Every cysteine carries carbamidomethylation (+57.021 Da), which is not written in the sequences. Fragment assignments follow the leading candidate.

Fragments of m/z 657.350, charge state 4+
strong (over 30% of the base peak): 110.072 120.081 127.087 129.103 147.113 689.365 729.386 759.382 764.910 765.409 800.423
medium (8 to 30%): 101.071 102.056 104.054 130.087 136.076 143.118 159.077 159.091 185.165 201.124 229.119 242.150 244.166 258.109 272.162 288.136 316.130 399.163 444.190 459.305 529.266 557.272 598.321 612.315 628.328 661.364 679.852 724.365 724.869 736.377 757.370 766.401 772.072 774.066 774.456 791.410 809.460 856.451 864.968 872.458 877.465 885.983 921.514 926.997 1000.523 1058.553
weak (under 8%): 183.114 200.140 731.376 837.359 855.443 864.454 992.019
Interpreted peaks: y1 147.113, y4 459.305, y6 661.364, y7 774.456, y8 921.514, y9 1058.553, y10 2+ 598.321, y11 2+ 679.852, y12 2+ 729.386, y13 2+ 764.910, y14 2+ 800.423, y15 2+ 885.983, b2 159.077, b3 272.162, b5 529.266, b6 628.328, b7 757.370, b8 856.451, y1-H2O 129.103, y1-NH3 130.087, y14-H2O 2+ 791.410, y15-NH3 2+ 877.465, y16-NH3 2+ 926.997, a3 244.166, IS-H2O internal 183.114, IS internal 201.124, EV internal 229.119, LQ internal 242.150, QE internal 258.109, immonium Q 101.071, immonium E 102.056, immonium H 110.072, immonium F 120.081, immonium Y 136.076, y13 2+ 13C 765.409
Assignment: TGLQEVEVK[Carbamyl]AAVYHHFISDGVRK
Chance of being right: 0.98
Modifications: carbamylation on K9
Chemical formula: C117H184N34O35
Matched intensity: 65%
Bonds covered: 17 of 22
Source protein: Complement C3 (C3, P01024)
Protein positions: 905-927
Residues the ladder does not order: T1-G2, Q4-E5, S18-D19, G20-R22

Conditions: Sample origin: Homo sapiens. The protease here was trypsin. Fragmentation: HCD.